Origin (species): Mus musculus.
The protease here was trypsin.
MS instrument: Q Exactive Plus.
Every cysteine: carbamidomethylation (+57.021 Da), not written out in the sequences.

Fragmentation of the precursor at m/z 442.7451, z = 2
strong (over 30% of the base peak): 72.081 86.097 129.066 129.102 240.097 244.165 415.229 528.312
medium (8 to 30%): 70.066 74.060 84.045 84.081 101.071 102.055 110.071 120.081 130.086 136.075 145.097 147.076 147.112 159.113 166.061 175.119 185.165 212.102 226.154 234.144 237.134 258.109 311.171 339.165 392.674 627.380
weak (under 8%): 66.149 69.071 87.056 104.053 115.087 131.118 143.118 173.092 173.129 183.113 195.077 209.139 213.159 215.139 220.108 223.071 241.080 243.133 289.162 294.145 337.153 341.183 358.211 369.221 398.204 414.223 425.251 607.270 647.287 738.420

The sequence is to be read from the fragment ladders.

The precursor is at m/z 442.7451, its charge is 2+, and its neutral mass is 883.476 Da.

y series from the C-terminal end, starting value H2O + H+ (19.018):
y1 147.112: +128.094 = K
y2 244.165: +97.053 = P
y3 358.211: +114.046 = N
y4 415.229: +57.018 = G
y5 528.312: +113.083 = L/I
y6 627.380: +99.068 = V
Going from the last y ion to the whole peptide (MH+): 257.10 = a mass that would fit A + W, or C(+57.02) + P, or E + Q

Partial sequence: <gap 257.10>VLGNPK. Any L could be I.

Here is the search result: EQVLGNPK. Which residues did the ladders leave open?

- EQ: calculated 257.101, observed 257.10
Calculated mass 883.476 Da; observed 883.476 Da.

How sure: secure
Peak identities: 86.097 [L/I immonium]; 72.081 [V immonium]; 244.165 [y2]; 240.097 [b2-H2O]; 415.229 [y4]; 528.312 [y5]; 129.102 [y1-H2O]; 627.380 [y6]; 84.045 [E-H2O immonium]; 84.081 [K-NH3 immonium]; 70.066 [P immonium]; 102.055 [a1]; 339.165 [b3-H2O]; 147.112 [y1]; 212.102 [int. NP]; 258.109 [b2]; 226.154 [y2-H2O]; 130.086 [y1-NH3]; 101.071 [Q immonium]; 185.165 [int. VL-CO]; 398.204 [y4-NH3]; 241.080 [b2-NH3]; 213.159 [int. VL]; 87.056 [N immonium]; 341.183 [y3-NH3]; 358.211 [y3]